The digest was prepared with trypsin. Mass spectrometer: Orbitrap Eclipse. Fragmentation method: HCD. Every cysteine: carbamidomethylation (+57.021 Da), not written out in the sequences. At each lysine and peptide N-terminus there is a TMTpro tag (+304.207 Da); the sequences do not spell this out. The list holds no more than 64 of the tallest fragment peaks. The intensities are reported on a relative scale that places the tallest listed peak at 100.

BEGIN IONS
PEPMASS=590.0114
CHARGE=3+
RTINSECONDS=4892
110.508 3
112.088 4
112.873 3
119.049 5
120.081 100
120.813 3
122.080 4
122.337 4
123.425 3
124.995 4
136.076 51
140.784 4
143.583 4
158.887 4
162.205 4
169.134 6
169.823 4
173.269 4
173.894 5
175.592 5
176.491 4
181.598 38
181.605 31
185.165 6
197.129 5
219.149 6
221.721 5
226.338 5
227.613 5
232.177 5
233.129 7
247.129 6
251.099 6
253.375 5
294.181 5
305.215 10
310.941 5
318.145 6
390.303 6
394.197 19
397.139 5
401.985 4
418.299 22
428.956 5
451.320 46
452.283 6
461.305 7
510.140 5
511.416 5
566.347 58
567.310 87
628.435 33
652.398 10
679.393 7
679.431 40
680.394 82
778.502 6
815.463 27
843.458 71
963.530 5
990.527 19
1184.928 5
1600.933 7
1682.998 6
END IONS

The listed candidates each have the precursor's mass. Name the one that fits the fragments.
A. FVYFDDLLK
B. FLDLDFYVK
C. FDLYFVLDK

Result: C, FDLYFVLDK. Matched b and y ions by option: 2 for A, 3 for B and 9 for C.

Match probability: 0.99
Matched peaks:
mz,ion
120.081,imm(F)
136.076,imm(Y)
305.215,cleaved tag
451.320,y1
452.283,b1
566.347,y2
567.310,b2
652.398,a3
679.431,y3
680.394,b3
778.502,y4
815.463,a4
843.458,b4
990.527,b5